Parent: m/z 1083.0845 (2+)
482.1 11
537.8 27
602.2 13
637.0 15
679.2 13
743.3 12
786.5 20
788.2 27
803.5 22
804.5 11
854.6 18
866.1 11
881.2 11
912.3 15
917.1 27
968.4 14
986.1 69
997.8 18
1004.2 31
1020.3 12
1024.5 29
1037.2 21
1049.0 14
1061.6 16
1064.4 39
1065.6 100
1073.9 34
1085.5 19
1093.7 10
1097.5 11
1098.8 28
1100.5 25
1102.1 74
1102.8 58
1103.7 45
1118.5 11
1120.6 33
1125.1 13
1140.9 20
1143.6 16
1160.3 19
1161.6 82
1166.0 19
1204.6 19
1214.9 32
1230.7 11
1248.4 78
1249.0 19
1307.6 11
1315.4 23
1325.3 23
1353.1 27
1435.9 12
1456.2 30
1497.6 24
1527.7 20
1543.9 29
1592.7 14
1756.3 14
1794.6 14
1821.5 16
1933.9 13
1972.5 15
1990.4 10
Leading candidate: FIILDTTLSPELINEGYAR
Estimated probability: 0.90
Calculated monoisotopic mass: 2164.1416 Da | Precursor error: +5.9 ppm | Explained intensity: 18% | Backbone bonds with an ion: 5 of 18 | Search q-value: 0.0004 | Taxon: Eubacterium maltosivorans
Marked peaks:
1064.4,y9
1161.6,y10
1248.4,y11
602.2,b5
1004.2,b9
1230.7,b11
1073.9,precursor-H2O 2+

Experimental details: This one is from Eubacterium maltosivorans. Eubacterium maltosivorans, a human intestinal acetogen, was grown on lactate plus acetate, on H2/CO2, or on glucose to find proteins involved in lactate use and in the Wood-Ljungdahl pathway. Cell proteomes from each growth condition (three biological replicates each) were compared. Conditions of this sample: material: cells; time: late exponential phase. Digestion of the proteins employed trypsin. Data were collected with CID fragmentation on LTQ Orbitrap. Fragments were measured at unit resolution, so match them within 0.5 m/z.